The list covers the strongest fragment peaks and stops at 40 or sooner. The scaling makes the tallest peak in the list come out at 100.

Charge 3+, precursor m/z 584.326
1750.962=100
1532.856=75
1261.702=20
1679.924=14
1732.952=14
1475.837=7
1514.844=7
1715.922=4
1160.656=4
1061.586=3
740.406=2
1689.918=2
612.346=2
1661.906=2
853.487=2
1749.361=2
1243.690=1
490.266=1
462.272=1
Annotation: 462.272: a4, 490.266: b4, 612.346: y5, 740.406: y6, 853.487: y7, 1061.586: y9, 1160.656: y10, 1243.690: y11-H2O, 1261.702: y11, 1475.837: y12, 1514.844: y13-H2O, 1532.856: y13, 1661.906: y14-H2O, 1679.924: y14, 1750.962: p
Candidate: AFGK[+86.0368]TVAHIQTVQHK [0.85]; anything else [0.15]
Modified residues: hydroxyisobutyrylation on K4
Formula: C79H127N23O22
Share of listed intensity explained: 92%
Observed mass: 1749.956 Da
Residues whose order the peaks leave open: A7-H8, T11-K15

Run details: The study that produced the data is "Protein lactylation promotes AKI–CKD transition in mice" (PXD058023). This sample is of Mus musculus origin. Conditions of this sample: material: kidney. The peptides come from proteins digested with trypsin. Instrument = timsTOF Pro. The software merged each recognised isotope cluster into one peak at charge 1.